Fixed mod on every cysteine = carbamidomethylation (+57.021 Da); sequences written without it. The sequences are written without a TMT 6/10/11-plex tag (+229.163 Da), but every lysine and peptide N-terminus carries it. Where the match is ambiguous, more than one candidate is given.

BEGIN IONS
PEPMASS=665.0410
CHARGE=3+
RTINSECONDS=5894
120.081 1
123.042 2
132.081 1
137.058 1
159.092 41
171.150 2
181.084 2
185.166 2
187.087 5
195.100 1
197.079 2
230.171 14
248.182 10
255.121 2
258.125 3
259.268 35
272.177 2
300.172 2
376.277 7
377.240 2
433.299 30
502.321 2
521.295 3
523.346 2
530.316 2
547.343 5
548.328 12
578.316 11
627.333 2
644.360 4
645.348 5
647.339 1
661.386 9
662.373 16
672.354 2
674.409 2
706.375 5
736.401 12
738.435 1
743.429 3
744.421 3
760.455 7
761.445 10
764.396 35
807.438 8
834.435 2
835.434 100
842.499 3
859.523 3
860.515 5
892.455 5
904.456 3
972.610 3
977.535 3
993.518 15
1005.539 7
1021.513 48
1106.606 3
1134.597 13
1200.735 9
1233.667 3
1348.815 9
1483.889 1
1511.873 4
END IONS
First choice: FGSGWAWLVVNNGK
Assignment confidence: 0.99
Modified residues: only the fixed ones
Precursor mass error: +1.2 ppm
Intensity explained: 69%
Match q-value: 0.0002
Species: Bacillus subtilis
Neutral mass: 1992.101 Da
Residues whose order the peaks leave open: G2-S3
Explained peaks: 376.28 [y1] | 433.30 [y2] | 547.34 [y3] | 661.39 [y4] | 760.46 [y5] | 859.52 [y6] | 972.61 [y7] | 377.24 [b1] | 521.30 [b3] | 578.32 [b4] | 764.40 [b5] | 835.43 [b6] | 1021.51 [b7] | 1134.60 [b8] | 1233.67 [b9] | 530.32 [y3-NH3] | 644.36 [y4-NH3] | 743.43 [y5-NH3] | 842.50 [y6-NH3] | 736.40 [a5] | 807.44 [a6] | 993.52 [a7] | 1106.61 [a8] | 258.13 [int(WA)] | 272.18 [int(WL-CO)] | 300.17 [int(WL)] | 120.08 [immonium F] | 159.09 [immonium W] | 230.17 [intact tag]

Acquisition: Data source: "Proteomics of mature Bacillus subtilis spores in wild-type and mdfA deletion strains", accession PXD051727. Organism: Bacillus subtilis PY79. The sample: strain: PY79; material: mature spores; extract: high pH reversed-phase peptide fraction; fraction: 8. Protein cleavage by trypsin. The measurements were made on Orbitrap Fusion.